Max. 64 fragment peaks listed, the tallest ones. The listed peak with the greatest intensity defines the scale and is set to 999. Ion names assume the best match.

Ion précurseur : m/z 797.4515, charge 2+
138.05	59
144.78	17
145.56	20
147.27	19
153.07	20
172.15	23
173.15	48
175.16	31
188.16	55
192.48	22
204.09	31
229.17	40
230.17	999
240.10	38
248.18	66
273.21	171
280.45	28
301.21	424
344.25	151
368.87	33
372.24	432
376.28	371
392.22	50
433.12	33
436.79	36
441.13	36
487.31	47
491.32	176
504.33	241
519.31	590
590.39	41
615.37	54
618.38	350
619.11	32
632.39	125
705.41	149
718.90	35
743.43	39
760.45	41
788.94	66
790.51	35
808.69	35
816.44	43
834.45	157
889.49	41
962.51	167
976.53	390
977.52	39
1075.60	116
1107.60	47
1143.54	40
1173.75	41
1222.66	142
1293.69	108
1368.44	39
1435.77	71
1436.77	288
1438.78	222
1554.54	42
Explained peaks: y(1) +K(+229.16) 376.28; y(2) +Q 504.33; y(3) +Q 632.39; y(4) +Q 760.45; y(5) +E 889.49; y(6) +S 976.53; y(7) +V 1075.60; y(8) +F 1222.66; b(1) +(+229.16)-A 301.21; b(2) +A 372.24; b(3) +F 519.31; b(4) +V 618.38; b(5) +S 705.41; b(6) +E 834.45; b(7) +Q 962.51; y(2)-NH3 487.31; y(3)-NH3 615.37; y(4)-NH3 743.43; b(6)-H2O 816.44; a(1) 273.21; a(2) 344.25; a(3) 491.32; a(4) 590.39; p-NH3++ 788.94; tag ion 230.17
ID: (+229.16)-AAFVSEQQQK(+229.16) - 99%
Elemental formula: C65[13C]8H118N16[15N]2O21 | Theoretical neutral mass: 1592.8928 Da | Precursor mass error: -2.7 ppm | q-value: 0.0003 | Precursor neutral mass: 1592.888 Da

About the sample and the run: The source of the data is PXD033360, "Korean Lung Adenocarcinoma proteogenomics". The sample was sourced from Homo sapiens. Cleaved with trypsin. Instrument = Q Exactive; fragmentation = HCD.